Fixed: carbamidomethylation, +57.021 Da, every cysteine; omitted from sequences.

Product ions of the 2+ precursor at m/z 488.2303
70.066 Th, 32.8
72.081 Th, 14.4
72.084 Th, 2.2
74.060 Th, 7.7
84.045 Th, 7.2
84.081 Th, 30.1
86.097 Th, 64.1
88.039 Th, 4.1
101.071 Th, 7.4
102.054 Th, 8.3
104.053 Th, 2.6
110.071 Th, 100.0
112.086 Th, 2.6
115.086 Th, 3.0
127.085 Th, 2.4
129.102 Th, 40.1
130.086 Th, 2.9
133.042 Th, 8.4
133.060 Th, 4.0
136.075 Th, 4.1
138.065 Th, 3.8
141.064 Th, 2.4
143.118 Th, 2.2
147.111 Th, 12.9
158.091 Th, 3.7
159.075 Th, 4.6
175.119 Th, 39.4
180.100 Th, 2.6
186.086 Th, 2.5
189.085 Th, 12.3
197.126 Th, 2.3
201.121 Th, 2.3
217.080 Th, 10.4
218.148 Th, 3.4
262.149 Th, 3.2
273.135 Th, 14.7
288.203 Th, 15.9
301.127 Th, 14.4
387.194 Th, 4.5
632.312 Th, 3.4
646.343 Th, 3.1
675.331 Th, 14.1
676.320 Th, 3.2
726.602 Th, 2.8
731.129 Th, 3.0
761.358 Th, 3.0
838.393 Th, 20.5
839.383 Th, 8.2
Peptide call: HYEEELR
Posterior probability: 95%
Molecular formula: C42H62N12O15; Calculated mass: 974.4458 Da; Matched intensity: 54%; Bond coverage: 4 of 6; Protein: Tonsoku-like protein (TONSL, Q96HA7); Protein positions: 374-380; Measured neutral mass: 974.446 Da; Residues whose order the peaks leave open: none
Annotation: imm E-H2O (84.045) | imm L/I (86.097) | imm E (102.054) | imm H (110.071) | imm R-NH3 (112.086) | imm Y (136.075) | y1-NH3 (158.091) | y1 (175.119) | a2 (273.135) | y2 (288.203) | b2 (301.127) | y5 (675.331) | y6 (838.393)

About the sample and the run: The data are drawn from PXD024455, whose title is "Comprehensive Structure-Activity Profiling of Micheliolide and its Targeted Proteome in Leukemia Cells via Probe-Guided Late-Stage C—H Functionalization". Taxon: Homo sapiens. Sample conditions: strain: M9-ENL1; material: cell lysate; extract: neutravidin pull-down with biotinylated micheliolide probe. Digestion protease: trypsin. Tandem mass spectra were obtained on Q Exactive Plus by means of HCD fragmentation.